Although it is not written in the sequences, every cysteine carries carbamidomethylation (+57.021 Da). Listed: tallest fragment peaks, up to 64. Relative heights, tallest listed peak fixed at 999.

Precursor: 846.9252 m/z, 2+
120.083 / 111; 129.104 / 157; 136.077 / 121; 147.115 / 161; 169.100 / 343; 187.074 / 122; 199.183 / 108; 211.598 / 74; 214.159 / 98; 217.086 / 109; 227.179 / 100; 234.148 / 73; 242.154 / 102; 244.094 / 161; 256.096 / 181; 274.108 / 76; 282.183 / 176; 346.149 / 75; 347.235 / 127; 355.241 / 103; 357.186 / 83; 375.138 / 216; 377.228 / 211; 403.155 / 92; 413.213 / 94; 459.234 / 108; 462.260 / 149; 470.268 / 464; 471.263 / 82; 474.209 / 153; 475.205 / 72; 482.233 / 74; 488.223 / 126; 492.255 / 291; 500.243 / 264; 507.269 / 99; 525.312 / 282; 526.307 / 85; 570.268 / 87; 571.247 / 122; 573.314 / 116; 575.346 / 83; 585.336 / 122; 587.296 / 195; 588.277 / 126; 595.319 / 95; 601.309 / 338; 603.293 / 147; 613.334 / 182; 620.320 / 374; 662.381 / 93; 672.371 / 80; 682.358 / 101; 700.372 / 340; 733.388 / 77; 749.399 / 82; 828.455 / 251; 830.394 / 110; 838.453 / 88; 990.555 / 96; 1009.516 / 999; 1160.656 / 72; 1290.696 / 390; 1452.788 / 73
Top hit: DTGEPAIPEYISCLK
Certainty: almost certain, 98%
Not ruled out: nothing close
Modified residues: only the fixed ones | Monoisotopic mass: 1691.8076 Da | Explained intensity: 26% | Cleavages seen: 7 of 14 | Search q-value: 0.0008
What each peak is:
120.083 / 111 ?; 129.104 / 157 y1-H2O; 136.077 / 121 Y immonium; 147.115 / 161 y1; 169.100 / 343 ?; 187.074 / 122 ?; 199.183 / 108 ?; 211.598 / 74 ?; 214.159 / 98 ?; 217.086 / 109 b2; 227.179 / 100 ?; 234.148 / 73 ?; 242.154 / 102 ?; 244.094 / 161 ?; 256.096 / 181 b3-H2O; 274.108 / 76 b3; 282.183 / 176 int PAI; 346.149 / 75 ?; 347.235 / 127 ?; 355.241 / 103 ?; 357.186 / 83 ?; 375.138 / 216 ?; 377.228 / 211 ?; 403.155 / 92 b4; 413.213 / 94 ?; 459.234 / 108 ?; 462.260 / 149 ?; 470.268 / 464 ?; 471.263 / 82 ?; 474.209 / 153 ?; 475.205 / 72 ?; 482.233 / 74 ?; 488.223 / 126 ?; 492.255 / 291 ?; 500.243 / 264 ?; 507.269 / 99 y4; 525.312 / 282 ?; 526.307 / 85 ?; 570.268 / 87 ?; 571.247 / 122 b6; 573.314 / 116 ?; 575.346 / 83 ?; 585.336 / 122 ?; 587.296 / 195 ?; 588.277 / 126 ?; 595.319 / 95 ?; 601.309 / 338 ?; 603.293 / 147 ?; 613.334 / 182 ?; 620.320 / 374 ?; 662.381 / 93 ?; 672.371 / 80 ?; 682.358 / 101 ?; 700.372 / 340 ?; 733.388 / 77 ?; 749.399 / 82 ?; 828.455 / 251 ?; 830.394 / 110 ?; 838.453 / 88 ?; 990.555 / 96 ?; 1009.516 / 999 y8; 1160.656 / 72 ?; 1290.696 / 390 y11; 1452.788 / 73 ?

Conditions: The sample was sourced from Homo sapiens. Recorded for this sample: strain: HK-2; material: cells; treatment: sodium oxalate. Cleaved with trypsin. The instrument in this experiment was Q Exactive; ions were fragmented by HCD.